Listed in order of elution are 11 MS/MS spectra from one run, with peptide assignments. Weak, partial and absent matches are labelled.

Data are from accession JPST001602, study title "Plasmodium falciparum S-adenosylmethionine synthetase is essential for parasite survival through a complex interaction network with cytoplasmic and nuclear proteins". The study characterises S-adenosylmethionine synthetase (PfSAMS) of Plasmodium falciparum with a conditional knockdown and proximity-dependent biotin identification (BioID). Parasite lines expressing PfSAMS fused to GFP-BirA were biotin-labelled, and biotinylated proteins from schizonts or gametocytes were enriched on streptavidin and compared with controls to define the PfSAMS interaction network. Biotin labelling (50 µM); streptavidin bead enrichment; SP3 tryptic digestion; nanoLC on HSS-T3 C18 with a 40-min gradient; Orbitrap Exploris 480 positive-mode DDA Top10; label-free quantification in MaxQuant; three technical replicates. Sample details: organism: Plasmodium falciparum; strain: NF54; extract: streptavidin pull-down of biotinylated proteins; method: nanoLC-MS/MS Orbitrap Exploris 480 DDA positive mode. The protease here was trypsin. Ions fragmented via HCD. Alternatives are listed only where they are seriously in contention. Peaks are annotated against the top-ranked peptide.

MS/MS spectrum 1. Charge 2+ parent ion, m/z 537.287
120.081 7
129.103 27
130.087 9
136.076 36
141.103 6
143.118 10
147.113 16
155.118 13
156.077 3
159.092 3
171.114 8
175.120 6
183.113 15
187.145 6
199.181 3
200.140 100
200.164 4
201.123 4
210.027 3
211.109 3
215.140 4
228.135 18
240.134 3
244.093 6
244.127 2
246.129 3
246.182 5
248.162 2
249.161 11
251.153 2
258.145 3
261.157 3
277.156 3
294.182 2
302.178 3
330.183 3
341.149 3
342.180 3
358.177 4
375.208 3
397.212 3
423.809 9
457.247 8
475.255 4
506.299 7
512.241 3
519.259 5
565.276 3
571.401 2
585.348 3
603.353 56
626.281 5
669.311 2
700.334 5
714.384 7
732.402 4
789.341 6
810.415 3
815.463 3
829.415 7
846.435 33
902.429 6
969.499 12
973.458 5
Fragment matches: [(200.140, "a2"), (603.353, "y5"), (136.076, "imm Y"), (846.435, "y7"), (129.103, "y1-H2O"), (228.135, "b2"), (147.113, "y1"), (130.087, "y1-NH3"), (457.247, "int PPYV"), (714.384, "y6-H2O"), (829.415, "y7-NH3"), (506.299, "y4"), (244.093, "int NE"), (246.182, "y2"), (732.402, "y6"), (358.177, "int PPY"), (342.180, "b3"), (341.149, "int NEP"), (302.178, "y5^2"), (211.109, "b2-NH3")]
Peptide candidates:
* NINEPPYVK (99%)
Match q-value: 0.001
Probable second peptide in the scan: VALYNDSYK [z=2] - b2 171.114, y3 397.212, y4 512.241, y5 626.281, y6 789.341, y7 902.429

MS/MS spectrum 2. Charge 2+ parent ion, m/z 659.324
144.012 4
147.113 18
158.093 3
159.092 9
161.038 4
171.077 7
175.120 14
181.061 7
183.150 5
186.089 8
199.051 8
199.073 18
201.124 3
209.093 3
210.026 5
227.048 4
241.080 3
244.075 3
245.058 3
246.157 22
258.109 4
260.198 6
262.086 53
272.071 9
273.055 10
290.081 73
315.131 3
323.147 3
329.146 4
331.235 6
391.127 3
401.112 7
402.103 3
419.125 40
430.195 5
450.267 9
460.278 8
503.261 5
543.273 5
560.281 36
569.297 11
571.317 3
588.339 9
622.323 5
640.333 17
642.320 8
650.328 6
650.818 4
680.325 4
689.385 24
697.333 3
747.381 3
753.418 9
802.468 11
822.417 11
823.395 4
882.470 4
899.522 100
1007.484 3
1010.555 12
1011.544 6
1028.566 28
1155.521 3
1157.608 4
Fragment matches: [(899.522, "y8"), (290.081, "b2"), (262.086, "a2"), (419.125, "b3"), (1028.566, "y9"), (689.385, "y6"), (147.113, "y1"), (640.333, "int PLTQEA"), (1010.555, "y9-H2O"), (802.468, "y7"), (569.297, "int PLTQE"), (450.267, "y8^2"), (588.339, "y5"), (272.071, "b2-H2O"), (460.278, "y4"), (401.112, "b3-H2O"), (331.235, "y3"), (260.198, "y2"), (1011.544, "y9-NH3"), (430.195, "int TQEA"), (258.109, "int QE"), (1157.608, "y10"), (329.146, "int QEA"), (391.127, "a3")]
Peptide candidates:
* C(cam)EEPLTQEAIK (99%)
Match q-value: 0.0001

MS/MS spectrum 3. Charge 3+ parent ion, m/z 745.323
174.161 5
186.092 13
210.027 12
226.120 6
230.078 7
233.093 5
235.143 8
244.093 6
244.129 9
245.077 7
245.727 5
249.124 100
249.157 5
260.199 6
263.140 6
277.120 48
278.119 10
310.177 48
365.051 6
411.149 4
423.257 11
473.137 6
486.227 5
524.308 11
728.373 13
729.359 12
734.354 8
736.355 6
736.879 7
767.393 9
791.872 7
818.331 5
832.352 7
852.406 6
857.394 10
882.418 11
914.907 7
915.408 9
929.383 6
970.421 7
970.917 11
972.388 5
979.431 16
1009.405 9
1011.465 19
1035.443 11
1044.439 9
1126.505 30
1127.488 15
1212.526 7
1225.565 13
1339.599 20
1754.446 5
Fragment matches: [(249.124, "a2"), (277.120, "b2"), (310.177, "y2"), (1126.505, "y9"), (1339.599, "y11"), (1011.465, "y8"), (979.431, "y16^2"), (1225.565, "y10"), (882.418, "y7"), (423.257, "y3"), (1035.443, "y17-NH3^2"), (524.308, "y4"), (970.917, "y16-NH3^2"), (857.394, "y14^2"), (1044.439, "b17^2"), (1009.405, "b8"), (244.129, "int DK"), (915.408, "y15^2 iso1"), (767.393, "y6"), (734.354, "y12^2"), (970.421, "y16-H2O^2"), (791.872, "y13^2"), (914.907, "y15^2"), (245.077, "int ED"), (230.078, "int DN"), (244.093, "int NE")]
Peptide candidates:
* FEEDMDKNVDEDNETIYK (99%)
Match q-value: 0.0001

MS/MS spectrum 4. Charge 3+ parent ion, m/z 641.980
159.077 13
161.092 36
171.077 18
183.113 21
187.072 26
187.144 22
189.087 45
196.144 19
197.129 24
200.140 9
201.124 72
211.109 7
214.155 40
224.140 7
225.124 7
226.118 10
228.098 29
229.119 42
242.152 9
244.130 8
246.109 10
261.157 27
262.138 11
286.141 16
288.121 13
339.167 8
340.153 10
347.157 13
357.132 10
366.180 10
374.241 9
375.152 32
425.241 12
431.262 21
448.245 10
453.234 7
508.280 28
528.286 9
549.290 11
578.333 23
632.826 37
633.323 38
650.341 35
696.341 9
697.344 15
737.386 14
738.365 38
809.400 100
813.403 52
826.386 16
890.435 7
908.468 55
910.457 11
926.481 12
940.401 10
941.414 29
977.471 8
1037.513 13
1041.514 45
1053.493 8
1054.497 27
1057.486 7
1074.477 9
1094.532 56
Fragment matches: [(633.323, "y5-NH3"), (650.341, "y5"), (737.386, "y6"), (1074.477, "b9")]
Peptide candidates:
* LKSDENEEELSFVEQK (60%)
Probable second peptide in the scan: STGEVAC(cam)FGLNK [z=2] - b2 189.087, b3 246.109, y2 261.157, y3 374.241, b4 375.152, y4 431.262, y5 578.333, y6 738.365, y7 809.400, y8 908.468, y9 1037.513, y10 1094.532

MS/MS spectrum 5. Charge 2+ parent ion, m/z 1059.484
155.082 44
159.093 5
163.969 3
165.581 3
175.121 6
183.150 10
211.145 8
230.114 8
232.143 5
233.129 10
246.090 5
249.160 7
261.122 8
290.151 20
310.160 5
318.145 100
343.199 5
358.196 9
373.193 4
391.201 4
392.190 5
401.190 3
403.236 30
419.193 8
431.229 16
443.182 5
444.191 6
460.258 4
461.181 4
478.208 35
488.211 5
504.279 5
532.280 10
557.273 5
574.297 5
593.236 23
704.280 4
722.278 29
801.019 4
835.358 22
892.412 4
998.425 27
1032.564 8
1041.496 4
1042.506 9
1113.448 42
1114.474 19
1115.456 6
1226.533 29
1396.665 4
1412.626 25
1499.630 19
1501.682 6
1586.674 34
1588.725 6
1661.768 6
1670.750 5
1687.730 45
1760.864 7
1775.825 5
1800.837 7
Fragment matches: [(318.145, "b3"), (1687.730, "y14"), (155.082, "b2"), (1113.448, "y9"), (478.208, "y4"), (1586.674, "y13"), (403.236, "a4"), (722.278, "y6"), (1226.533, "y10"), (998.425, "y8"), (1412.626, "y11"), (593.236, "y5"), (835.358, "y7"), (290.151, "a3"), (1499.630, "y12"), (431.229, "b4"), (233.129, "int PY-CO"), (532.280, "b5"), (261.122, "int PY"), (1800.837, "y15"), (159.093, "imm W"), (504.279, "a5"), (1396.665, "b12"), (461.181, "y4-NH3"), (704.280, "y6-H2O"), (892.412, "b8")]
Peptide candidates:
* GPYITSSWIDYLEDC(cam)GNK (99%)
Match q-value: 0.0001

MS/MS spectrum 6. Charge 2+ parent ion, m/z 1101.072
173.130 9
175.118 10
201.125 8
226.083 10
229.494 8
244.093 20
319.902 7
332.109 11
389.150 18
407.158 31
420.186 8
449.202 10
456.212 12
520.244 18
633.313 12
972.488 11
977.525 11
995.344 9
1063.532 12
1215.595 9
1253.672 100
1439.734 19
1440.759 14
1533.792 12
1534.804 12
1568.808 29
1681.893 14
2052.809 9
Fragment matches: [(1253.672, "y10"), (407.158, "b3"), (1568.808, "y13"), (244.093, "b2"), (520.244, "b4"), (389.150, "b3-H2O"), (1681.893, "y14"), (633.313, "b5"), (972.488, "y7"), (175.118, "y1"), (226.083, "b2-H2O")]
Peptide candidates:
* ENYLIESVPAIQYPYVFR (90%)
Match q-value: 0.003

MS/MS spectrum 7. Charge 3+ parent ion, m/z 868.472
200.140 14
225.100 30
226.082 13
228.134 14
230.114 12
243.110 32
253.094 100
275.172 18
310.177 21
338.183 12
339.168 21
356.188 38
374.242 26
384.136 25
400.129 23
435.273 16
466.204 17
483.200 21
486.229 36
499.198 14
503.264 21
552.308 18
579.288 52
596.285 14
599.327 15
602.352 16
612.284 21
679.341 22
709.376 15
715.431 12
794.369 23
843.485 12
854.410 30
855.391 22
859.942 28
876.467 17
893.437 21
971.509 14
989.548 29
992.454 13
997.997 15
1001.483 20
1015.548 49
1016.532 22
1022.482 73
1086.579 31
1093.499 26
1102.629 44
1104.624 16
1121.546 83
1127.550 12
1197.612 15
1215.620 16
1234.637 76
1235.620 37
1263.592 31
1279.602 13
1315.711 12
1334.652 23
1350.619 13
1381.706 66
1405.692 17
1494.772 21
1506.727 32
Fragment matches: [(579.288, "b5"), (1015.548, "y9"), (1102.629, "b10"), (1086.579, "y10"), (989.548, "b9"), (374.242, "y3"), (275.172, "y2"), (876.467, "b8"), (466.204, "b4"), (602.352, "y5"), (1197.612, "y11-NH3"), (715.431, "y6"), (1315.711, "y12"), (843.485, "y7")]
Peptide candidates:
* DVNHLPVTLLWTQAGDQLDIVQK (99%)
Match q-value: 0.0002
Probable second peptide in the scan: DHM(ox)VLLEFVTAAGITHGMDELYK [z=3] - b2 253.094, y2 310.177, b3 400.129, b4 499.198, y4 552.308, b5 612.284, b7 854.410, y7 855.391, y8 992.454, b8 1001.483, y9 1093.499, y12 1334.652, y14 1506.727

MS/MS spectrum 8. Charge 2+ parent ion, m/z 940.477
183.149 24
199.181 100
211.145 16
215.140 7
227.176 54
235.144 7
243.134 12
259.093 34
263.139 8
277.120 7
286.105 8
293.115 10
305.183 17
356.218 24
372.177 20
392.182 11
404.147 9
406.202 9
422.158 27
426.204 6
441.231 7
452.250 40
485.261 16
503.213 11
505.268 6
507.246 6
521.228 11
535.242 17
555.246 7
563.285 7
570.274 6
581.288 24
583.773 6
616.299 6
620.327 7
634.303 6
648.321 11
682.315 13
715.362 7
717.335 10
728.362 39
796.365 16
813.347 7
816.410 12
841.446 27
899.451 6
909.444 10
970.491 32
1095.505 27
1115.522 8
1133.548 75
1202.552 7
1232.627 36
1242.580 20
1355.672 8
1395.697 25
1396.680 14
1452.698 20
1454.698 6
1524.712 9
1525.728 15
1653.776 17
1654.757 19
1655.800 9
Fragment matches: [(199.181, "a2"), (1133.548, "y9"), (227.176, "b2"), (452.250, "y4"), (728.362, "y6"), (1232.627, "y10"), (259.093, "int EE"), (970.491, "y8"), (422.158, "int EEY"), (841.446, "y7"), (1395.697, "y11"), (581.288, "y5"), (356.218, "b3"), (372.177, "int IEE"), (1653.776, "y13"), (305.183, "y3"), (535.242, "int IEEY"), (485.261, "b4"), (1525.728, "y12 iso1"), (243.134, "int IE"), (648.321, "b5"), (521.228, "int EEYV"), (392.182, "int EYV"), (293.115, "int EY"), (1524.712, "y12"), (404.147, "int EEY-H2O"), (263.139, "int YV"), (277.120, "int FE"), (555.246, "int EYVY"), (563.285, "y5-H2O"), (235.144, "int YV-CO"), (215.140, "int IE-CO"), (620.327, "a5"), (426.204, "int YVY"), (505.268, "int VYEI")]
Peptide candidates:
* IIEEYVYEIFEFGTK (99%)
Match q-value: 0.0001
Probable second peptide in the scan: TPLEEFVTSESFPLFGEINTENYR [z=3] - b5 570.274, y5 682.315, y6 796.365, b7 816.410, y7 909.444, y9 1095.505, y10 1242.580

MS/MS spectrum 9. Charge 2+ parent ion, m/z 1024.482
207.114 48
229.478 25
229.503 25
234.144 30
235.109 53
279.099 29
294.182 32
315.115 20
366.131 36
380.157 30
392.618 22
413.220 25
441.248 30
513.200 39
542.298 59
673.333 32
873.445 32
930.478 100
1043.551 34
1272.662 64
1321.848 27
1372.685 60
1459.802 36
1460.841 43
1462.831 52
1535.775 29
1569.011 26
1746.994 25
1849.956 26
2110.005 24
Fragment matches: [(930.478, "y8"), (1372.685, "y12"), (542.298, "y4"), (235.109, "b2"), (207.114, "a2"), (513.200, "b4"), (366.131, "int SYD"), (1043.551, "y9"), (294.182, "y2"), (873.445, "y7"), (673.333, "y5"), (441.248, "y3"), (380.157, "b3-H2O"), (279.099, "int YD"), (1535.775, "y13")]
Peptide candidates:
* FSYDYTNNLGSLMTFFK (99%)
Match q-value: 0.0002

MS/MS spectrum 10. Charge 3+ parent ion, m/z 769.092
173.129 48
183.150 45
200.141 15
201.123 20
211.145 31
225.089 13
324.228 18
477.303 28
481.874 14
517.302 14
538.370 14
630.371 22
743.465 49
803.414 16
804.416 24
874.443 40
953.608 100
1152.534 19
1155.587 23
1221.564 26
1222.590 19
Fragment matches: [(953.608, "y8"), (743.465, "y6"), (173.129, "int SL-CO"), (183.150, "int LP-CO"), (874.443, "b7"), (211.145, "int LP"), (477.303, "y8^2"), (1221.564, "b10-H2O"), (630.371, "y5"), (201.123, "int SL"), (1152.534, "b9"), (324.228, "int LPL"), (803.414, "b6"), (517.302, "y4")]
Peptide candidates:
* LIHFYEAYDSLPLLIEQLK (90%)
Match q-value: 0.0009

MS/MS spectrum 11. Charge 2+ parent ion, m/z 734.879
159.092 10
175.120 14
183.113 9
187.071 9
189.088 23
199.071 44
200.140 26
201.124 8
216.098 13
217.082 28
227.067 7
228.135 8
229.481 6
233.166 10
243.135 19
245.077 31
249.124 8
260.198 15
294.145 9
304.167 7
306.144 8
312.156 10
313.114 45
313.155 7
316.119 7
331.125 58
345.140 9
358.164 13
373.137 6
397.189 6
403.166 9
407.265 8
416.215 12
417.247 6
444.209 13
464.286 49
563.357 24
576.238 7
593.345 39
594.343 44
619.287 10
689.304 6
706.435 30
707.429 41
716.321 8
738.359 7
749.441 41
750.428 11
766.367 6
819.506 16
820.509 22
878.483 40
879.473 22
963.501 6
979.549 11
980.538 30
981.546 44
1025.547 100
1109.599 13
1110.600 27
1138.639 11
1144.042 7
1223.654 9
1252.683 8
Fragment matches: [(1025.547, "y8"), (331.125, "b3"), (464.286, "y4"), (313.114, "b3-H2O"), (199.071, "b2-H2O"), (749.441, "y6"), (878.483, "y7"), (217.082, "b2"), (200.140, "int NI-CO"), (563.357, "y5"), (189.088, "a2"), (260.198, "y2"), (216.098, "int TN"), (444.209, "b4"), (416.215, "a4"), (1138.639, "y9"), (159.092, "imm W"), (407.265, "y3"), (1252.683, "y10"), (228.135, "int NI"), (304.167, "int VGF")]
Peptide candidates:
* DTNIFEWVGFIK (99%)
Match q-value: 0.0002